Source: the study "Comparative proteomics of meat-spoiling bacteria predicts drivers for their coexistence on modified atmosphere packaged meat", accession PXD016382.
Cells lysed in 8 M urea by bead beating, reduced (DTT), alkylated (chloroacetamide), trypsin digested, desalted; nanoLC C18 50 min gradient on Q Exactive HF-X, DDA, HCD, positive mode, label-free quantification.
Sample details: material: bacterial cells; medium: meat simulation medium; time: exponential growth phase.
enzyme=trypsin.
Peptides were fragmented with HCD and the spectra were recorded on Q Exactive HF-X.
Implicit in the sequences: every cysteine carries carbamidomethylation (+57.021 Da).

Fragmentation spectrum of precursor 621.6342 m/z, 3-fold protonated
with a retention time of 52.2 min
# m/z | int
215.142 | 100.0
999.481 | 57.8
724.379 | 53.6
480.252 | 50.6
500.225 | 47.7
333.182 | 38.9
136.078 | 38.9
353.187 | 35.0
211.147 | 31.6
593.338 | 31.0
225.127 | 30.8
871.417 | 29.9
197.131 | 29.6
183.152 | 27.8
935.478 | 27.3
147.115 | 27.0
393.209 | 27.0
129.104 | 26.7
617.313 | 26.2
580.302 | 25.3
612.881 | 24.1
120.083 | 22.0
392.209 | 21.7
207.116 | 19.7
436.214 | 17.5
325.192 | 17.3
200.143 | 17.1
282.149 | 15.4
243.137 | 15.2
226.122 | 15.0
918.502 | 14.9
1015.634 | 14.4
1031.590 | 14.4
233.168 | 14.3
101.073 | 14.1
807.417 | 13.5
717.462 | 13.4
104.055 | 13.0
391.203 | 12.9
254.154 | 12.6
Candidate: YALDIKDTDM[+15.9949]VEMFR, about even, 40% or YALDIKDTDMVEM[+15.9949]FR, less likely, 20%
Precursor neutral mass: 1861.881 Da
Fragment annotation (first sequence):
207.116  a2+
104.055  immonium M
120.083  immonium F
136.078  immonium Y